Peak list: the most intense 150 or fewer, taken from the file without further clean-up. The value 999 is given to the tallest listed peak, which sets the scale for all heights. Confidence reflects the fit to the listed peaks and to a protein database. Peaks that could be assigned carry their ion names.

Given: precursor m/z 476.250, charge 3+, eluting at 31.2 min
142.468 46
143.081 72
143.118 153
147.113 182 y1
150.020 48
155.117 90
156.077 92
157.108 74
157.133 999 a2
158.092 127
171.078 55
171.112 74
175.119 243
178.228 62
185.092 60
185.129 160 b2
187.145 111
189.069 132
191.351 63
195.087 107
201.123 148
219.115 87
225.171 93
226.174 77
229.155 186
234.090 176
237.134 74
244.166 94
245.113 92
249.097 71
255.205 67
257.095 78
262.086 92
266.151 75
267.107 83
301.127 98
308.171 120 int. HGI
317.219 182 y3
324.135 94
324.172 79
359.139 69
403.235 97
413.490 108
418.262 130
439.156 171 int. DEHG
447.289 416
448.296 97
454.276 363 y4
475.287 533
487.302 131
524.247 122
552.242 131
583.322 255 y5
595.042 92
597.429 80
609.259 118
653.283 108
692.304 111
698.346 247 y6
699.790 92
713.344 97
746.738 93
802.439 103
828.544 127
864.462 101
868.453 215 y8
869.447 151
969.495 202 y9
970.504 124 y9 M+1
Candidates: {"AILC[Carbamidomethyl]TGIDEHGIK": "99%"}
Mods: carbamidomethylation on C4
Share of listed intensity explained: 33%
Cleavages seen: 8 of 12
From protein: Probable methionine--tRNA ligase, mitochondrial (MMYC01_204223, A0A175W3E3)
Precursor neutral mass: 1425.728 Da
Residues whose order the peaks leave open: A1-I2, L3-C4, G6-I7, G11-I12

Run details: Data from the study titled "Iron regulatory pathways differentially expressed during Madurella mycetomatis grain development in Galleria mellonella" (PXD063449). Material from Madurella mycetomatis was analysed. The sample: strain: MM55; material: mycelia; treatment: iron limitation; time: 7 days; medium: iron-deplete yeast nitrogen base with glucose and glutamine, pH 6.5; extract: SDS lysate, FASP tryptic digest. Proteins were proteolysed with trypsin. Setup: Q Exactive, HCD.